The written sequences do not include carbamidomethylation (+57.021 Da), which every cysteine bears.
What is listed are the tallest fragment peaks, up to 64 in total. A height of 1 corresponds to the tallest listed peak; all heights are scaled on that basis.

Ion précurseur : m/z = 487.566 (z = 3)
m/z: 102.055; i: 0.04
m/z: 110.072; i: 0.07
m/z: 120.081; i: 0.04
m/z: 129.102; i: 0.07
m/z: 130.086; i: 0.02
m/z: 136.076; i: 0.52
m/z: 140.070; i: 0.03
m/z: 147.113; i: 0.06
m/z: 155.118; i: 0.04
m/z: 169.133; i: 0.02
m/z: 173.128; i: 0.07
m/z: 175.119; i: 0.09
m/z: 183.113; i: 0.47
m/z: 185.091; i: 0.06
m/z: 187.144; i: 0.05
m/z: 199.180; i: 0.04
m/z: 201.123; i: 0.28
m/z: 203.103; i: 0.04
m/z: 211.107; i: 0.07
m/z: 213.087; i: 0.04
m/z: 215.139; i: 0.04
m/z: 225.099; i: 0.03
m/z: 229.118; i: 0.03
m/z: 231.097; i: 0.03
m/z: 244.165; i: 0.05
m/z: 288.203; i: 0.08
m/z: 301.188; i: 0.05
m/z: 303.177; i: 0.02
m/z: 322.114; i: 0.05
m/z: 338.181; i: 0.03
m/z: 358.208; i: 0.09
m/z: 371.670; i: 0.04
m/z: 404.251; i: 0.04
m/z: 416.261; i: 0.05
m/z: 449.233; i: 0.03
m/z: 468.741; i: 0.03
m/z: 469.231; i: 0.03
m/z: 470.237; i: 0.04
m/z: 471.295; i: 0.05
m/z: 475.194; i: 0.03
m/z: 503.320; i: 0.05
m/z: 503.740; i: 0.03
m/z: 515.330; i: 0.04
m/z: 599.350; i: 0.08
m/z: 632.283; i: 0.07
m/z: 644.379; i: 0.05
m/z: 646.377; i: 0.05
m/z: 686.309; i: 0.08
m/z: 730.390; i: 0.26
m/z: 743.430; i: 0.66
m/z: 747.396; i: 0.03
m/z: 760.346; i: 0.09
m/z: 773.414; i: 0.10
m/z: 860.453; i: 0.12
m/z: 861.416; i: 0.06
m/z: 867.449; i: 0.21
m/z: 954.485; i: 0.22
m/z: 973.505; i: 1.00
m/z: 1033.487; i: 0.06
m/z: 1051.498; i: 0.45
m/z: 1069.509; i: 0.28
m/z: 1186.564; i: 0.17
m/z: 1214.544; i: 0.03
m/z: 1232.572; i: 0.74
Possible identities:
  EVYS(+27.99)SHMQLGGPK (prob. 85%)
  EVYSS(+27.99)HMQLGGPK (prob. 5%)
PTMs: formylation on S4
Formula: C63H97N17O21S
Monoisotopic mass: 1459.6766 Da
Intensity explained: 47%
Bonds covered: 11 of 12
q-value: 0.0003
Neutral mass: 1459.676 Da
Order not shown by the fragments: E1-V2
Fragment matches, assuming the first:
m/z: 102.055; i: 0.04; label: a1
m/z: 110.072; i: 0.07; label: immonium H
m/z: 120.081; i: 0.04; label: ?
m/z: 129.102; i: 0.07; label: y1-H2O
m/z: 130.086; i: 0.02; label: y1-NH3
m/z: 136.076; i: 0.52; label: immonium Y
m/z: 140.070; i: 0.03; label: ?
m/z: 147.113; i: 0.06; label: y1
m/z: 155.118; i: 0.04; label: ?
m/z: 169.133; i: 0.02; label: ?
m/z: 173.128; i: 0.07; label: ?
m/z: 175.119; i: 0.09; label: ?
m/z: 183.113; i: 0.47; label: ?
m/z: 185.091; i: 0.06; label: ?
m/z: 187.144; i: 0.05; label: ?
m/z: 199.180; i: 0.04; label: ?
m/z: 201.123; i: 0.28; label: a2
m/z: 203.103; i: 0.04; label: ?
m/z: 211.107; i: 0.07; label: b2-H2O
m/z: 213.087; i: 0.04; label: ?
m/z: 215.139; i: 0.04; label: ?
m/z: 225.099; i: 0.03; label: int. SH
m/z: 229.118; i: 0.03; label: b2
m/z: 231.097; i: 0.03; label: ?
m/z: 244.165; i: 0.05; label: y2
m/z: 288.203; i: 0.08; label: ?
m/z: 301.188; i: 0.05; label: y3
m/z: 303.177; i: 0.02; label: ?
m/z: 322.114; i: 0.05; label: ?
m/z: 338.181; i: 0.03; label: ?
m/z: 358.208; i: 0.09; label: y4
m/z: 371.670; i: 0.04; label: ?
m/z: 404.251; i: 0.04; label: ?
m/z: 416.261; i: 0.05; label: ?
m/z: 449.233; i: 0.03; label: ?
m/z: 468.741; i: 0.03; label: y9-H2O++
m/z: 469.231; i: 0.03; label: y9-NH3++
m/z: 470.237; i: 0.04; label: ?
m/z: 471.295; i: 0.05; label: y5
m/z: 475.194; i: 0.03; label: ?
m/z: 503.320; i: 0.05; label: ?
m/z: 503.740; i: 0.03; label: ?
m/z: 515.330; i: 0.04; label: ?
m/z: 599.350; i: 0.08; label: y6
m/z: 632.283; i: 0.07; label: ?
m/z: 644.379; i: 0.05; label: ?
m/z: 646.377; i: 0.05; label: ?
m/z: 686.309; i: 0.08; label: ?
m/z: 730.390; i: 0.26; label: y7
m/z: 743.430; i: 0.66; label: ?
m/z: 747.396; i: 0.03; label: ?
m/z: 760.346; i: 0.09; label: ?
m/z: 773.414; i: 0.10; label: ?
m/z: 860.453; i: 0.12; label: ?
m/z: 861.416; i: 0.06; label: ?
m/z: 867.449; i: 0.21; label: y8
m/z: 954.485; i: 0.22; label: y9
m/z: 973.505; i: 1.00; label: ?
m/z: 1033.487; i: 0.06; label: ?
m/z: 1051.498; i: 0.45; label: y10-H2O
m/z: 1069.509; i: 0.28; label: y10
m/z: 1186.564; i: 0.17; label: ?
m/z: 1214.544; i: 0.03; label: ?
m/z: 1232.572; i: 0.74; label: y11

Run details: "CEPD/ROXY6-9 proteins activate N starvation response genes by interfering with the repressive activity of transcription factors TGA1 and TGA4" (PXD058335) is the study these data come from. Source organism: Arabidopsis thaliana. Roots labeled with 150 µM biotin for 1 h; streptavidin bead enrichment of biotinylated proteins, SDS-PAGE in-gel trypsin digest, C18 StageTip cleanup; nanoLC-MS/MS on Q Exactive HF, DDA top10 HCD. Sample conditions: strain: Col-0; material: root; treatment: biotin 150 µM, 1 h; extract: streptavidin pull-down of biotinylated proteins. Proteins were subjected to digestion with trypsin. Instrument: Q Exactive HF. Fragment m/z values are singly charged equivalents where a charge could be assigned, and as recorded otherwise.